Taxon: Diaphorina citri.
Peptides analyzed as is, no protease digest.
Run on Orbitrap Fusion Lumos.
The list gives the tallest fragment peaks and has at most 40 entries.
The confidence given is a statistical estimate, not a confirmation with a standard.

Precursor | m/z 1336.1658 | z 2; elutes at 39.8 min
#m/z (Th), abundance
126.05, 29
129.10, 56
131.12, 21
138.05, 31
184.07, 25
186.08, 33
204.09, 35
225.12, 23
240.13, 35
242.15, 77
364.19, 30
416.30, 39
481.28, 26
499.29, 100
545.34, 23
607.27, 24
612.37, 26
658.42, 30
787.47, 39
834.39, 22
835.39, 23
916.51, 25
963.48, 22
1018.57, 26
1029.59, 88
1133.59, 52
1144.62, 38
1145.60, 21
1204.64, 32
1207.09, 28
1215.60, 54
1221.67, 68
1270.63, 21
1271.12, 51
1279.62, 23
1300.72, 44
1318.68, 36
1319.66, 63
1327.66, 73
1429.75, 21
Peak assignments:
499.29 b4+
1029.59 y8+
242.15 b2+
1327.66 precursor-NH3++
1215.60 y21++
1271.12 y22-NH3++
1300.72 y11+
416.30 y3+
787.47 y6+
1144.62 y9+
658.42 y5+
1207.09 y21-NH3++
612.37 b5+
481.28 b4-H2O+
916.51 y7+
545.34 y4+
225.12 b2-NH3+
1279.62 y22++
1429.75 y12+
1270.63 b22++
Rank 1: IQKELGGEEEEEGVDLEELERKI 0.99
Modifications: none | Calculated mass: 2670.3236 Da | Share of listed intensity explained: 55% | Bond coverage: 14 of 22 | Measured neutral mass: 2670.317 Da